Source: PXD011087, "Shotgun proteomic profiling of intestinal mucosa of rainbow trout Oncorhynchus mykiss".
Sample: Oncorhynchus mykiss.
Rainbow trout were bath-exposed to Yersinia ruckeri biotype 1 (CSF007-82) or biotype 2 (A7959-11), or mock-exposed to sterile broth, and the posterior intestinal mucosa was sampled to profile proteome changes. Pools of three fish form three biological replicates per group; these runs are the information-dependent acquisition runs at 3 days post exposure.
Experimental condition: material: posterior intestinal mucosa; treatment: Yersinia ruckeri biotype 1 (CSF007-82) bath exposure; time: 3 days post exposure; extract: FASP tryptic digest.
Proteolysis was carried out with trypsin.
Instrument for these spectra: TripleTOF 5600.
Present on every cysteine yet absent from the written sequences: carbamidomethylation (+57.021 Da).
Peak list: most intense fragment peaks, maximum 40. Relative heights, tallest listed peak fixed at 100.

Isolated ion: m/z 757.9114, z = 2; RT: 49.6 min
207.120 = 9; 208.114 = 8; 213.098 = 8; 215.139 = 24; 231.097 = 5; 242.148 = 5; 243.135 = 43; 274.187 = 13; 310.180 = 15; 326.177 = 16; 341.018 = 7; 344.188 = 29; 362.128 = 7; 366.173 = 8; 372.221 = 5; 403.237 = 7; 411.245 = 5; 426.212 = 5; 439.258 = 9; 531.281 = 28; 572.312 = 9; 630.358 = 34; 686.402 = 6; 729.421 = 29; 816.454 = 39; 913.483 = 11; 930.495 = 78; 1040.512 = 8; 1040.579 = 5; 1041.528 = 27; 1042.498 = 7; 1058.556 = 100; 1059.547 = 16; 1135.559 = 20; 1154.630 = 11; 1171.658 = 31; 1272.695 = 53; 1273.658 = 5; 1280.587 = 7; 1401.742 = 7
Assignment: IETLQNSVVQEVR (0.99)
Modifications: none | Formula: C64H111N19O23 | Precursor error: -1.2 ppm | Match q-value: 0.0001 | Observed mass: 1513.808 Da | Stretches of unproven order: V12-R13
Annotated peaks: [(215.139, "a2"), (231.097, "internal ET"), (242.148, "internal LQ"), (243.135, "b2"), (274.187, "y2"), (326.177, "b3-18"), (344.188, "b3"), (403.237, "y3"), (439.258, "b4-18"), (531.281, "y4"), (630.358, "y5"), (729.421, "y6"), (816.454, "y7"), (913.483, "y8-17"), (930.495, "y8"), (1041.528, "y9-17"), (1058.556, "y9"), (1154.630, "y10-17"), (1171.658, "y10"), (1272.695, "y11"), (1401.742, "y12")]